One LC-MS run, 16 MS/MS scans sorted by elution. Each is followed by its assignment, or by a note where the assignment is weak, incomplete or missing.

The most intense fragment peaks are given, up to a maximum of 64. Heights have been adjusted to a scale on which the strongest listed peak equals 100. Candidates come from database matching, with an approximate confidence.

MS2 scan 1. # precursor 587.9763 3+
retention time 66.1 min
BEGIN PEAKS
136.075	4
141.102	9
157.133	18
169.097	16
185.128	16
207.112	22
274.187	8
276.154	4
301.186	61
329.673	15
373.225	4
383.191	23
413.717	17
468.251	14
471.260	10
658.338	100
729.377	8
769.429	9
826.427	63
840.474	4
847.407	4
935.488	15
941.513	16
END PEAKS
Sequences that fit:
#1 HQKVLEEAPAPGIDEK via the M+1 peak | highly likely
Protein match: Biotin carboxylase (accC, Q88QD6)
Peak assignments: 141.102 internal AP-CO, 169.097 internal AP, 276.154 y2, 329.673 y6 2+, 383.191 internal PGID, 413.717 y8 2+, 468.251 b8 2+, 658.338 y6, 729.377 y7, 826.427 y8, 935.488 b8

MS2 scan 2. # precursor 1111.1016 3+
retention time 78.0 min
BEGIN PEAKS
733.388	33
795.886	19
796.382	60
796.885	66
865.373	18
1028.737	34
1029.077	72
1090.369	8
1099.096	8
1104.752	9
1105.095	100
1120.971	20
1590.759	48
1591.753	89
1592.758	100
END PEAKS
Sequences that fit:
#1 MDHGSMQGMDHGAMDHSMMNHGSDAPTTTSR via the M+1 peak | about even
Peak assignments: 733.388 y7, 865.373 y16 2+, 1090.369 b10, 1104.752 precursor-H2O 3+, 1105.095 precursor-NH3 3+, 1120.971 y21 2+

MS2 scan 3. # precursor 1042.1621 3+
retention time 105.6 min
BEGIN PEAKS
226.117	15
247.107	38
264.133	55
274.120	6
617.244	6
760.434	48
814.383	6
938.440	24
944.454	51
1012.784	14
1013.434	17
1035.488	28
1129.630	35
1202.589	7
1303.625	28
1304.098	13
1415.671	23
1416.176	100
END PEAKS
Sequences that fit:
#1 QYPQTTTTVEGHTDSVGPDAYNQKLSER via the M+2 peak | about even
Peak assignments: 226.117 internal PQ, 264.133 a2, 274.120 b2-H2O, 760.434 y6, 944.454 y26 3+, 1035.488 precursor-H2O 3+, 1202.589 y22 2+, 1303.625 y24 2+, 1416.176 y26 2+

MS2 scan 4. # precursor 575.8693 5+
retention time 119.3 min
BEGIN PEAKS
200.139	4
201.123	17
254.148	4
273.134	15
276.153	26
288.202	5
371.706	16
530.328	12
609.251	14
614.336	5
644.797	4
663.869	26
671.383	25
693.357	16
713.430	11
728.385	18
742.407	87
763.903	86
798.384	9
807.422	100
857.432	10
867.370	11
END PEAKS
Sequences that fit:
#1 NWNLDC[+57.0215]KNPHTGEQVSHDPDELLR via the M+1 peak | about even
Peak assignments: 273.134 a2, 288.202 y2, 371.706 y6 2+, 530.328 y4, 742.407 y6, 798.384 y14 2+, 857.432 y7

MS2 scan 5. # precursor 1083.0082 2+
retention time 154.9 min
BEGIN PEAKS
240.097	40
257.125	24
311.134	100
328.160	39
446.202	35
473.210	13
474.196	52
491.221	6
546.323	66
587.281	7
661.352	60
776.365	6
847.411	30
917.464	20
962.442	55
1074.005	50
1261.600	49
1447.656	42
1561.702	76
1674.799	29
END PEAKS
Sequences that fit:
#1 QQAYINGEWLDADN[+0.9840]GQTIK | almost certain
Precursor error: -2.5 ppm | Protein match: Glutarate-semialdehyde dehydrogenase (davD, Q88RC0)
Peak assignments: 240.097 b2-NH3, 257.125 b2, 311.134 b3-NH3, 328.160 b3, 473.210 b4-H2O, 474.196 b4-NH3, 491.221 b4, 546.323 y5, 587.281 b5-NH3, 661.352 y6, 776.365 y7, 847.411 y8, 962.442 y9, 1074.005 precursor-H2O 2+, 1261.600 y11, 1447.656 y13, 1561.702 y14, 1674.799 y15

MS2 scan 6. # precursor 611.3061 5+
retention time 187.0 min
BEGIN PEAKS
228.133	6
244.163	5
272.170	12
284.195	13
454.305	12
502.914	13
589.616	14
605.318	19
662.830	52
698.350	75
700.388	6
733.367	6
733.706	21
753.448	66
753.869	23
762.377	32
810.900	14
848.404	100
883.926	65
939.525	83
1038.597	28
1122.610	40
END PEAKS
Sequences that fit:
#1 DTEKLLADTANLAGDQADELREQIHER via the M+1 peak | highly likely
Protein match: DUF883 domain-containing protein (PP_2105, Q88L30)
Peak assignments: 228.133 internal NL, 589.616 y15 3+, 605.318 y9 2+, 662.830 y10 2+, 698.350 y11 2+, 700.388 b6, 753.869 y12-NH3 2+, 762.377 y12 2+, 848.404 y14 2+, 883.926 y15 2+

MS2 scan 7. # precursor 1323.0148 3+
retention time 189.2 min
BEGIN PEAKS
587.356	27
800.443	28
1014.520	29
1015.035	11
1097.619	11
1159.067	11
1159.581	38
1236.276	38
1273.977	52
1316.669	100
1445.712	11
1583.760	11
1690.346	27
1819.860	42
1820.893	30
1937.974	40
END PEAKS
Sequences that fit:
#1 RTMIAAGVPVTPGTEGNVADIHEALSEGDRIGYPVMLK via the M+2 peak | about even
Peak assignments: 587.356 y5, 800.443 b8, 1014.520 y18 2+, 1097.619 b11, 1159.067 b23 2+, 1316.669 precursor-NH3 3+, 1937.974 b20

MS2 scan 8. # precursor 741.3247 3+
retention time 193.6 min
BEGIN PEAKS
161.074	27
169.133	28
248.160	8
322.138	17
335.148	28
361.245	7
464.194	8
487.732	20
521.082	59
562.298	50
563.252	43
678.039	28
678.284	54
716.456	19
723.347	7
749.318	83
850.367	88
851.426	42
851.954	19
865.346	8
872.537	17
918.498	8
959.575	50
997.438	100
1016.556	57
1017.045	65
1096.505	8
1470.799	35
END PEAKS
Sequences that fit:
#1 SAYAEDLDVC[+57.0215]VFTADVEC[+57.0215]R via the M+2 peak | almost certain
Protein match: Glycosyl transferase (PP_1786, Q88LZ0)
Peak assignments: 322.138 b3, 335.148 y2, 464.194 y3, 563.252 y4, 678.284 y5, 749.318 y6, 850.367 y7, 865.346 b8, 997.438 y8, 1096.505 y9

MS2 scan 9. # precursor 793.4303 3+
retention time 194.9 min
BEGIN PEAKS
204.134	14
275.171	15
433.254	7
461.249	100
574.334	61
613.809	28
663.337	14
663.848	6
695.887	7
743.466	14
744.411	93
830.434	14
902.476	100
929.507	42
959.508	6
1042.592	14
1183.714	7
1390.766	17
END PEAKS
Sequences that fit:
#1 LLPSYSTERVSAAREIISEAGK via the M+1 peak | less likely
Peak assignments: 204.134 y2, 275.171 y3, 574.334 b5, 902.476 y17 2+

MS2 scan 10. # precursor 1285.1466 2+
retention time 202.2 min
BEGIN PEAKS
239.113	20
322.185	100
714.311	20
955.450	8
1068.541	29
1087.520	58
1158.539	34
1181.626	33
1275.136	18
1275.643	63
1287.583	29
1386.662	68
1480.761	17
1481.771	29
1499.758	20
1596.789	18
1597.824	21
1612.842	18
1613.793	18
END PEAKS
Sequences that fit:
#1 HTGVGFDQLLIVEAPNNPEVDFR via the M+2 peak | highly likely
Protein match: Diaminopimelate epimerase (dapF, Q88CF3)
Peak assignments: 239.113 b2, 322.185 y2, 714.311 b7, 955.450 b9, 1068.541 b10, 1087.520 y9, 1158.539 y10, 1181.626 b11, 1275.136 precursor-H2O 2+, 1275.643 precursor-NH3 2+, 1287.583 y11, 1386.662 y12, 1480.761 b14, 1481.771 b14 M+1, 1499.758 y13, 1612.842 y14

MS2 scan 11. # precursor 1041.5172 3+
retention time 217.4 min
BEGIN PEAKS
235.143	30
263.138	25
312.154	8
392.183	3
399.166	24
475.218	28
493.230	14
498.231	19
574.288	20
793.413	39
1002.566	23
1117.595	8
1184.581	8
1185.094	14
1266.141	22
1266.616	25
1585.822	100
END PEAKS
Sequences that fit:
#1 YVETVYGEVPDWVPLEEN[+0.9840]GVKFEAPVR | highly likely
Precursor error: +0.4 ppm | Protein match: Ribosomal RNA large subunit methyltransferase I (rlmI, Q88CQ3)
Peak assignments: 235.143 a2, 263.138 b2, 312.154 internal VPD, 392.183 b3, 399.166 internal PDW, 475.218 b4-H2O, 493.230 b4, 498.231 internal VPDW, 574.288 b5-H2O, 793.413 y14 2+, 1002.566 y9, 1117.595 y10, 1184.581 y21 2+, 1266.141 y22 2+, 1585.822 y14

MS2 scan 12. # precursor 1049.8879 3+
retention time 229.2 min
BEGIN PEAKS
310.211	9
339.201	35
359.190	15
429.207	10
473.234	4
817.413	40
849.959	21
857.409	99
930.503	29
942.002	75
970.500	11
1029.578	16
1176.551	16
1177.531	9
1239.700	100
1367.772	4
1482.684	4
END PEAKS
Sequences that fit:
#1 EGAQQLGLQLMDSPTPIQPIVIGDSAQALR via the M+1 peak | about even
#2 EGAQQIGLQLMDSPTPIQPIVIGDSAQALR via the M+1 peak | less likely
The sequence fits with Ile and with Leu.
Peak assignments for the first candidate: 310.211 internal PIV, 339.201 internal PIQ, 817.413 y8, 930.503 y9, 1029.578 y10, 1239.700 y12, 1367.772 y13

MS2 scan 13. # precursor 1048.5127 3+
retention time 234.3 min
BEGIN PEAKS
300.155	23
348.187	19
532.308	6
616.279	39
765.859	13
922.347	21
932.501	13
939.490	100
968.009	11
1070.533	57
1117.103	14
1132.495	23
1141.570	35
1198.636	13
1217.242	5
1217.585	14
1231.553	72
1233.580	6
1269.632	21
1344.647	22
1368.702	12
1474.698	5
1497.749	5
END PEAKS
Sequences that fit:
#1 HPDAQEDEPLVLEGIEVQAMPFYAINSK via the M+3 peak | highly likely
Protein match: tRNA sulfurtransferase (thiI, Q88CY4)
Peak assignments: 300.155 internal LEG, 348.187 y3, 532.308 y5, 616.279 b11 2+, 765.859 b14 2+, 922.347 b8, 939.490 y8, 1070.533 y9, 1132.495 b10, 1141.570 y10, 1231.553 b11, 1269.632 y11, 1344.647 b12, 1368.702 y12, 1497.749 y13

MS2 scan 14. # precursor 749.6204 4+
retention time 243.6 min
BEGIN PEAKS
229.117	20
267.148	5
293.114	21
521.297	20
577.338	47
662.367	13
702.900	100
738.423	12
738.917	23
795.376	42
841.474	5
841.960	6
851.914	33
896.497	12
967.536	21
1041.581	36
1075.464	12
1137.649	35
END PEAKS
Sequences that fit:
#1 QLVDDMFETM[+15.9949]YEAPGIGLAATQVNVHK via the M+2 peak | less likely
#2 QLVDDM[+15.9949]FETMYEAPGIGLAATQVNVHK via the M+2 peak | less likely
Same sequence; the site is what is uncertain.
Peak assignments for the first candidate: 267.148 y2-NH3, 702.900 y14 2+, 738.423 y15 2+, 896.497 y8, 967.536 y9, 1137.649 y11

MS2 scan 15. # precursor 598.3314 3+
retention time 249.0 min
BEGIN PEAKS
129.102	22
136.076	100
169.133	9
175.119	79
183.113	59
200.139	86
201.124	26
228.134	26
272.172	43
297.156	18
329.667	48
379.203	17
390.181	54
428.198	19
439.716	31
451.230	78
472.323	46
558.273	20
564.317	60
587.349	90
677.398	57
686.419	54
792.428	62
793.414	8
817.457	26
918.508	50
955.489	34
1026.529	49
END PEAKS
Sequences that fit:
#1 QVPVHDVVTMVDALLR via the M+1 peak | highly likely
Protein match: Oxidoreductase, short-chain dehydrogenase/reductase family (PP_2507, Q88JY6)
Peak assignments: 175.119 y1, 183.113 internal VT-H2O, 200.139 a2, 201.124 internal VT, 228.134 b2, 329.667 b6-H2O 2+, 379.203 b7-H2O 2+, 451.230 internal VHDV, 472.323 y4, 587.349 y5, 686.419 y6, 817.457 y7, 918.508 y8

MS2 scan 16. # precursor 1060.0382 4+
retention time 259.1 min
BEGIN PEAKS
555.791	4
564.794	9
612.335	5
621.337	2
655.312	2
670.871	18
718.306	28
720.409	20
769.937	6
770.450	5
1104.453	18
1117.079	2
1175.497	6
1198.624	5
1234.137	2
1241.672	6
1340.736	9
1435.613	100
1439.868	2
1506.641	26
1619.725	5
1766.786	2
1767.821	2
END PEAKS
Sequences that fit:
#1 KLEETGALANTIVVVASASESAALQFLAPYAGC[+57.0215]TM[+15.9949]GEFFR via the M+1 peak | about even
#2 KLEETGALANTIVVVASASESAALQFLAP[+15.9949]YAGC[+57.0215]TMGEFFR via the M+1 peak | less likely
Same sequence; the site is what is uncertain.
Peak assignments for the first candidate: 555.791 b11-H2O 2+, 564.794 b11 2+, 612.335 b12-H2O 2+, 621.337 b12 2+, 655.312 y5, 670.871 b13 2+, 720.409 b14 2+, 769.937 b15 2+, 1241.672 b12, 1340.736 b13

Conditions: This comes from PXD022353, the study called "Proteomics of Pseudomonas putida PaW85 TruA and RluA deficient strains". Organism(s): Pseudomonas putida KT2440. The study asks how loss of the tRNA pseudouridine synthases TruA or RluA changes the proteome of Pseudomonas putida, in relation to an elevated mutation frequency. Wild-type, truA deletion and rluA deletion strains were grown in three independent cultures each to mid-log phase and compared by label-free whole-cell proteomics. Experimental condition: strain: PaW85 (KT2440 isogenic); material: whole cells; genotype: rluA deletion; medium: M9 glucose + casamino acids; time: mid-log phase. Proteolysis: trypsin. Measurements were performed with LTQ Orbitrap XL as the instrument.